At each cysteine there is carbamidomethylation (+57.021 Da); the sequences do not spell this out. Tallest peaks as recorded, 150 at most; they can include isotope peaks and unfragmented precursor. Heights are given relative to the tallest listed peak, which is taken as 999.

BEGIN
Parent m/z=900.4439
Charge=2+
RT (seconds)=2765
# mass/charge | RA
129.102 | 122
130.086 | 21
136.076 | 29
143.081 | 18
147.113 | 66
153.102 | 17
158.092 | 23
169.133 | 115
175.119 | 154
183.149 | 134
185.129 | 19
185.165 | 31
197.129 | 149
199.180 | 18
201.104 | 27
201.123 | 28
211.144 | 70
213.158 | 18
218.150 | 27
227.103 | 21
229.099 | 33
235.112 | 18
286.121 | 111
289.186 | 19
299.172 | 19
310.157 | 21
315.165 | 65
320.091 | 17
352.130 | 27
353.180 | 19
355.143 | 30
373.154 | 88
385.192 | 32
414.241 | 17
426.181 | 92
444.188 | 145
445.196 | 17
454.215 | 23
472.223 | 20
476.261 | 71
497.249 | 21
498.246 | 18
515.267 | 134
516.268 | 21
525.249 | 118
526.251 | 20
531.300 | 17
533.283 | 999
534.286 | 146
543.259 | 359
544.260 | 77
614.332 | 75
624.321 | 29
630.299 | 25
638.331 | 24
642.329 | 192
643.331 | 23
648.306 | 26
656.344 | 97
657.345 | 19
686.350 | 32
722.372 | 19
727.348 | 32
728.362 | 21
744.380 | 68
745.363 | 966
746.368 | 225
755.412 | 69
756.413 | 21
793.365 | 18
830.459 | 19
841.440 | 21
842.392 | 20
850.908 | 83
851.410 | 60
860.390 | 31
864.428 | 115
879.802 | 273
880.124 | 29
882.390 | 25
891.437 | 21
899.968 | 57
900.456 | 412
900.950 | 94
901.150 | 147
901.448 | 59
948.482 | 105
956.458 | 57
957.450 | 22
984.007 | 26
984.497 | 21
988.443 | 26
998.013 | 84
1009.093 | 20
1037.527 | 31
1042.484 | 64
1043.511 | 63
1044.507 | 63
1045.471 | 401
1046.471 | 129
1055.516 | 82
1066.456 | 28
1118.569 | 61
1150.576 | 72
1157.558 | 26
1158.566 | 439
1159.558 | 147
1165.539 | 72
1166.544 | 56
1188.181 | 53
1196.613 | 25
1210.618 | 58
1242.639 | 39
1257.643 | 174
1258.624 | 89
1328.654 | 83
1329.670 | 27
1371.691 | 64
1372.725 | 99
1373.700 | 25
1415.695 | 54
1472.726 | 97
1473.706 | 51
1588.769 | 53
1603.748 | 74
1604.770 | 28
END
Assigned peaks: 158.092 is y1-NH3; 169.133 is a2; 175.119 is y1; 185.165 is int(VI-CO); 197.129 is b2; 201.104 is int(PM-CO); 213.158 is int(VI); 229.099 is int(PM); 286.121 is int(PMG); 299.172 is int(IGQ); 310.157 is b3-H2O; 315.165 is int(GSAV); 373.154 is int(PMGS); 385.192 is b4; 444.188 is int(PMGSA); 445.196 is int(PMGSA) iso1; 454.215 is b5-H2O; 472.223 is b5; 476.261 is y4; 515.267 is a6; 516.268 is a6 iso1; 525.249 is b6-H2O; 526.251 is b6-H2O iso1; 533.283 is y5; 534.286 is y5 iso1; 543.259 is b6; 544.260 is b6 iso1; 614.332 is a7; 624.321 is b7-H2O; 642.329 is b7; 643.331 is b7 iso1; 648.306 is y6; 745.363 is y7; 746.368 is y7 iso1; 755.412 is b8; 756.413 is b8 iso1; 850.908 is y17++; 851.410 is y17++ iso1; 860.390 is y8; 891.437 is precursor-H2O++; 988.443 is y9; 1045.471 is y10; 1046.471 is y10 iso1; 1055.516 is b11; 1328.654 is y13; 1415.695 is y14; 1472.726 is y15; 1603.748 is y16
Potential peptides:
1) VPMGSAVIGQDPN(deam)GPGFR [99%]
Elemental formula: C78H122N22O25S
Error: +3.3 ppm
Bond coverage: 15 of 17
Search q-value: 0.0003
Stretches of unproven order: P15-F17

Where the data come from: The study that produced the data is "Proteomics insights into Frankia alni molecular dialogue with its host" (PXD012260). The sample analysed here came from Frankia alni ACN14a. The sample was digested using trypsin. Run on Q Exactive.